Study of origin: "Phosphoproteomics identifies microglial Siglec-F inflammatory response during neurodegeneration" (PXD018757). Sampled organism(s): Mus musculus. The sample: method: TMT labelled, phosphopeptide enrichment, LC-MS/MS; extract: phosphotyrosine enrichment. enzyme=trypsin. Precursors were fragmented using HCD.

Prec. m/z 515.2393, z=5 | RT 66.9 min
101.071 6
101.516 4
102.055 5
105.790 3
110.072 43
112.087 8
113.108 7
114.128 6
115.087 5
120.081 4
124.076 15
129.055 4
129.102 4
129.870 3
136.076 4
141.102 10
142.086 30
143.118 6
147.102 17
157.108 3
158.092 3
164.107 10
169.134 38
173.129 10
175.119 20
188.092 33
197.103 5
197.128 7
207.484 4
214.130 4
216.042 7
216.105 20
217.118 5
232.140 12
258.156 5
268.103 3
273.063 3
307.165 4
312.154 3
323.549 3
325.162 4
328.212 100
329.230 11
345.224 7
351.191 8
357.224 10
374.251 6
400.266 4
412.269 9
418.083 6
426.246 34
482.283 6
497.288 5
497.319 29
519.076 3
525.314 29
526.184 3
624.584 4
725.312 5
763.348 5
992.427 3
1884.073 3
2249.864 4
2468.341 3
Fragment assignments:
175.119: y(1)
232.140: y(2)
345.224: y(3)
482.283: y(4)
725.312: y(5)
258.156: b(2)
357.224: b(3)
157.108: y(1)-H2O
158.092: y(1)-NH3
214.130: y(2)-H2O
426.246: b(4)-H3PO4
525.314: b(5)-H3PO4
329.230: a(3)
102.055: imm(E)
110.072: imm(H)
112.087: imm(R-NH3)
136.076: imm(Y)
216.042: imm(Y(ph))
ID: RTVS(+79.97)VPVEGRPHGEHEY(+79.97)HLGR
Confidence in the match: high, 90%
PTMs: phosphorylation on S4 and phosphorylation on Y17; Share of listed intensity explained: 31%; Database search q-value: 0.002; Protein match: Ras/Rap GTPase-activating protein SynGAP (Syngap1, F6SEU4); Position in protein: 84-104; Protein's organism: Mus musculus; Order taken from the database: R1-T2, S4-E16